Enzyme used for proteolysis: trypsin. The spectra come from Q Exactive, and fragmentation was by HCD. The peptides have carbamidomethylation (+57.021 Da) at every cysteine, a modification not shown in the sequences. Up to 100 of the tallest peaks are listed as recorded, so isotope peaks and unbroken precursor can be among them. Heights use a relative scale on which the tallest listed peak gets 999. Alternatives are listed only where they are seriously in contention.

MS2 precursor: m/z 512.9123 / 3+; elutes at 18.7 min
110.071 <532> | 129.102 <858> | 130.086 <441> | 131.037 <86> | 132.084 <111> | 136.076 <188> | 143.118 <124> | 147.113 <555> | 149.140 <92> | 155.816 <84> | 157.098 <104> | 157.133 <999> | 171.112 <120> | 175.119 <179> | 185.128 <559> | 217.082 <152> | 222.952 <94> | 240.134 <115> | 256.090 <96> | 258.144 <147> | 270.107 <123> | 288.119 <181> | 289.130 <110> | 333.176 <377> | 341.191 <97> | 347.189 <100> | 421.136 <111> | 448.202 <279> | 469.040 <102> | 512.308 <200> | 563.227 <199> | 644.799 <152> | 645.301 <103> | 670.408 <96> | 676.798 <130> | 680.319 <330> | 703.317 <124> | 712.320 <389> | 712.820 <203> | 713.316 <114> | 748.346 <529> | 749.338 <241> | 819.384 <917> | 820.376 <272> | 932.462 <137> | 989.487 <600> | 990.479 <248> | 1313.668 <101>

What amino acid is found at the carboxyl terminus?
K, that is, lysine.

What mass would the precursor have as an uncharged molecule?
1535.715 Da, the result of (m/z minus 1.00728) times 3.

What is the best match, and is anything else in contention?
IADTM[Oxidation]GLAGKDDGEK
How sure: very high

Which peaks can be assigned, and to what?
mz,ion
129.102,y1-H2O+
130.086,y1-NH3+
143.118,GL-CO internal
147.113,y1+
157.133,a2+
171.112,GL internal
185.128,b2+
217.082,DT internal
258.144,y2-H2O+
270.107,ADT-H2O internal
288.119,ADT internal
333.176,y3+
421.136,DTM[Oxidation]G internal
448.202,y4+
563.227,y5+
644.799,y13-CH4SO++
645.301,y13-CH4SO++ iso1
676.798,y13++
680.319,y14-CH4SO++
703.317,y14-H2O++
712.320,y14++
712.820,y14++ iso1
713.316,y14++ iso2
748.346,y7+
819.384,y8+
932.462,y9+
989.487,y10+

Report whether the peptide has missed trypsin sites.
The chain stayed uncut after K10, which makes 1.

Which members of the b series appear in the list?
b2.

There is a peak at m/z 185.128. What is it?
Peak at m/z 185.128, assigned b2+: the first 2 residues (IA), charge 1+.

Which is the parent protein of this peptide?
Alcohol dehydrogenase, iron-dependent (HMP0721_2053, E6MJ68, Pseudoramibacter alactolyticus), residues 314 to 328.